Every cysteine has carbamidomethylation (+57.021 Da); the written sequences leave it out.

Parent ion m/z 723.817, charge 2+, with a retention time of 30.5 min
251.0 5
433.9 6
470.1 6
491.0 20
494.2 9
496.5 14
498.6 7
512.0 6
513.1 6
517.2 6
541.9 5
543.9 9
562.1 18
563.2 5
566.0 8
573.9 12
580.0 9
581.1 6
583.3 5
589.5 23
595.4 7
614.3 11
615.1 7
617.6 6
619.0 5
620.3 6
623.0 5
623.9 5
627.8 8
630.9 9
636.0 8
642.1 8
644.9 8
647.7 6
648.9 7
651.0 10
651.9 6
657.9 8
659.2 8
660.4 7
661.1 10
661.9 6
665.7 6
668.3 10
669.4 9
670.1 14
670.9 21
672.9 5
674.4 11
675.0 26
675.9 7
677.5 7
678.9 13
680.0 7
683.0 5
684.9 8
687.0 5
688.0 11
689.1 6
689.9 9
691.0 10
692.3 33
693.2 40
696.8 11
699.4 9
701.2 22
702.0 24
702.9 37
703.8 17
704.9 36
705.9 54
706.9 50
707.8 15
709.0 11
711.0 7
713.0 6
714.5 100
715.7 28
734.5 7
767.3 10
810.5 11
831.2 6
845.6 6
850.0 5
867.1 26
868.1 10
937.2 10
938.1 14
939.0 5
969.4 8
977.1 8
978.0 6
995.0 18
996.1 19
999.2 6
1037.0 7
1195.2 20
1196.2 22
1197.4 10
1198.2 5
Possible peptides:
1) GGSSYGAGTFAGDGSR, probability 99%
PTMs: none
Calculated monoisotopic mass: 1445.6171 Da
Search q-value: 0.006
Marked peaks: 562.1 is y(6) | 867.1 is y(9) | 580.0 is b(7) | 619.0 is b(8)-H2O | 491.0 is y(5) or b(6)-H2O | 938.1 is y(10) or b(11)-H2O | 714.5 is precursor-H2O^2+ | 563.2 is y(6) 13C | 868.1 is y(9) 13C

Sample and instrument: The protease used was trypsin. Frag. method: CID. Fragment tolerance: 0.5 m/z.